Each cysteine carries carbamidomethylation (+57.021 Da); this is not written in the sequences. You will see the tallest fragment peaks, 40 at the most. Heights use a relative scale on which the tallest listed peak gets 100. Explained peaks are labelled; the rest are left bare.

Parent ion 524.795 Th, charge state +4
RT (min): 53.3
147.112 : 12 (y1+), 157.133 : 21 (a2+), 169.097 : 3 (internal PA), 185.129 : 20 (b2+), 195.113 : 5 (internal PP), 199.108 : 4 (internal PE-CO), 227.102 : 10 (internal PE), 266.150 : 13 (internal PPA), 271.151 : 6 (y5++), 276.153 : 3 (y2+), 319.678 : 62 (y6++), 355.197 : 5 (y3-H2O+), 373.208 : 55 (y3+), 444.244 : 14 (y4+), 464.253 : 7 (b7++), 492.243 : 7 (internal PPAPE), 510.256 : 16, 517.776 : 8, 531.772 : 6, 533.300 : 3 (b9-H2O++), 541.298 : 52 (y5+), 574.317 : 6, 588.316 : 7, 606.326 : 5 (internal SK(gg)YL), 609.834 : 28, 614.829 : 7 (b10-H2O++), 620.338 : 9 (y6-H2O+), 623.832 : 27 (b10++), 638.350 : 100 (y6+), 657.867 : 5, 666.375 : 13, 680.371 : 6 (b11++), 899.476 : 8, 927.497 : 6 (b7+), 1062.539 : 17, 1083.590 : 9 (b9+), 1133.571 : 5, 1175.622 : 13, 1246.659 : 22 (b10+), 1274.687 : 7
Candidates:
  LASK(gg)YLHVGYIVPPAPEK (confidence 99%)
Modifications: a diglycine remnant of ubiquitin on K4
Chemical formula: C99H154N24O26
Calculated mass: 2095.1466 Da
Share of listed intensity explained: 78%
Backbone bonds with an ion: 11 of 17
Protein's organism: Mus musculus
Precursor neutral mass: 2095.151 Da
Stretches of unproven order: L1-A2, S3-H7, V8-G9

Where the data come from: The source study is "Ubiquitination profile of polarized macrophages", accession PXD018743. This one is from Mus musculus. Experimental condition: material: macrophages; treatment: lipopolysaccharide; extract: K-ε-GG ubiquitin remnant peptide enrichment. The protein sample was treated with trypsin for digestion. The instrument in this experiment was Q Exactive; ions were fragmented by HCD.